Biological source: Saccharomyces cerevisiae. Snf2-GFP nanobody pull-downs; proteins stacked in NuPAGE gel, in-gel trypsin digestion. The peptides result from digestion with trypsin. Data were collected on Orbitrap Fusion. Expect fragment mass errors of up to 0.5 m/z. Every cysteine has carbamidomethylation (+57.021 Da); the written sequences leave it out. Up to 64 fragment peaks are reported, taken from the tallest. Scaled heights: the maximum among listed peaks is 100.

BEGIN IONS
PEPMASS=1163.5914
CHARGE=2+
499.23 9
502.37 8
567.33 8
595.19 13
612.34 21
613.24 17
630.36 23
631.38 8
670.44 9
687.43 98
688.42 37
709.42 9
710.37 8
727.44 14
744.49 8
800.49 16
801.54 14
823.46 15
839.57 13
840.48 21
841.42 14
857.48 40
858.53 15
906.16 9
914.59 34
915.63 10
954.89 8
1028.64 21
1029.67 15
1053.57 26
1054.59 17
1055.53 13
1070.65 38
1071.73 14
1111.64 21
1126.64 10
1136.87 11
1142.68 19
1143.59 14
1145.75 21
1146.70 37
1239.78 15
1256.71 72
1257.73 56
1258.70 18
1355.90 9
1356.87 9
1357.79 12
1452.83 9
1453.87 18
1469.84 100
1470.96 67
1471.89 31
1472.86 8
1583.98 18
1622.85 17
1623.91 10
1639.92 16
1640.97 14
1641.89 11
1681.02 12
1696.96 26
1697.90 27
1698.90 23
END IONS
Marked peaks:
502.37: y4
630.36: y5 +Q
687.43: y6 +G
800.49: y7 +I
914.59: y8 +N
1028.64: y9 +N
1142.68: y10 +N
1256.71: y11 +N
1355.90: y12 +V
1469.84: y13 +N
1697.90: y15 +N(+0.98)I
906.16: y16^2+ +I
744.49: b7
857.48: b8 +I
1070.65: b10 +NV
1639.92: b15
1696.96: b16 +G
670.44: y6-NH3
1452.83: y13-NH3
954.89: y17-NH3^2+
499.23: b5-NH3
612.34: b6-NH3
727.44: b7-NH3
839.57: b8-H2O
840.48: b8-NH3
1053.57: b10-NH3
1622.85: b15-NH3
631.38: y5 iso1
688.42: y6 iso1
841.42: b8-NH3 iso1
858.53: b8 iso1
915.63: y8 iso1
1029.67: y9 iso1
1054.59: b10-NH3 iso1
1071.73: b10 iso1
1143.59: y10 iso1
1257.73: y11 iso1
1356.87: y12 iso1
1470.96: y13 iso1
1623.91: b15-NH3 iso1
1640.97: b15 iso1
1698.90: y15 iso1
Ranked matches:
- SLNSNIN(+0.98)INVNNNNIGQQQVK - 45%
- SLNSN(+0.98)ININVNNNNIGQQQVK - 25%
- SLN(+0.98)SNININVNNNNIGQQQVK - 25%
Source protein: SWI/SNF chromatin-remodeling complex subunit SWI1 (SWI1, P09547)